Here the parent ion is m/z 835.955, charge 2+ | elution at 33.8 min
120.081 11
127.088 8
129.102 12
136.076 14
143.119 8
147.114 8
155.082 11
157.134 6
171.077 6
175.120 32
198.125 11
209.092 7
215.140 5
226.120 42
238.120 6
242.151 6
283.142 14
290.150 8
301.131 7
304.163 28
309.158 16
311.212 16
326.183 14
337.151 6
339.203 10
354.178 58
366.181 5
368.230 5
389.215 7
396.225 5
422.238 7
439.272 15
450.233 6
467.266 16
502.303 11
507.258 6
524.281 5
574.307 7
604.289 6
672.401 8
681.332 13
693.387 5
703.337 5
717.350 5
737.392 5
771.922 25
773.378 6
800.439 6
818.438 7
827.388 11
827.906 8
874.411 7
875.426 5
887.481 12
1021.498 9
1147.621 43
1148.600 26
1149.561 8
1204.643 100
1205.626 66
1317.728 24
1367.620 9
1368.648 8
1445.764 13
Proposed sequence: (cam)-APGAIGPYSQAVLVDR
Confidence in the match: speculative, 35%
Neutral mass: 1669.895 Da
Fragment assignments:
ion	m/z
int(PG-CO)	127.088
immonium Y	136.076
int(PG)	155.082
y1	175.120
a2	198.125
b2	226.120
int(GAI)	242.151
b3	283.142
y2	290.150
a4	326.183
int(PGAI)	339.203
b4	354.178
y3	389.215
int(PGAIG)	396.225
a5	439.272
b5	467.266
y4	502.303
b6	524.281
y10++	574.307
y6	672.401
y15++	771.922
y8	887.481
y10	1147.621
y11	1204.643
y12	1317.728
y14	1445.764

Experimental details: The sample derives from Homo sapiens. FFPE sections deparaffinized (xylene, ethanol series), lysed/reduced/alkylated at 99°C, trypsin digested, C18 desalted; EASY-nLC 1200 C18 75 min gradient on Q Exactive HF-X, DDA, HCD. Experimental condition: material: kidney biopsy, formalin-fixed paraffin-embedded; clinical group: focal segmental glomerulosclerosis (children). The peptides result from digestion with trypsin. Fragmented by HCD.